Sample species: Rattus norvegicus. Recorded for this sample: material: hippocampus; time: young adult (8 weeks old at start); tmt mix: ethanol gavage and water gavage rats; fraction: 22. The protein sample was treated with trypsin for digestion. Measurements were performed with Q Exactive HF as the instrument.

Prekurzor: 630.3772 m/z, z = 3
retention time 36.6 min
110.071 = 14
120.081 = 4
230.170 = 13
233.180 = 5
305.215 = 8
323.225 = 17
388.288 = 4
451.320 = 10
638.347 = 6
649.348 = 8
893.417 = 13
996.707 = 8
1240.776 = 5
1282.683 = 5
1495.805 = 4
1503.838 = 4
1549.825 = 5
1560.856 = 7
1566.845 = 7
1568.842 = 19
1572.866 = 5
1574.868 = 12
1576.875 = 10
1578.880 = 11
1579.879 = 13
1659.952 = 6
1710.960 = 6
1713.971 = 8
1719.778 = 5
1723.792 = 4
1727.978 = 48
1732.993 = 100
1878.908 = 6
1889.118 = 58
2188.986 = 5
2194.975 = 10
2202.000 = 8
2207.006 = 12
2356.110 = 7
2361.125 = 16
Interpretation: [+304.2071]-GATDEDIK[+304.2071]K[+304.2071] (probable)
Modifications: a TMTpro tag on the N-terminus, a TMTpro tag on K8 and a TMTpro tag on K9
Monoisotopic mass: 1888.1087 Da
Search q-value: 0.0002
Neutral mass: 1888.110 Da
Order not shown by the fragments: G1-D4, E5-D6, I7-K8
What each peak is:
- 305.215: intact tag
- 451.320: y(1)+
- 649.348: b(4)+
- 893.417: b(6)+
- 996.707: y(3)+
- 1240.776: y(5)+
- 1889.118: p+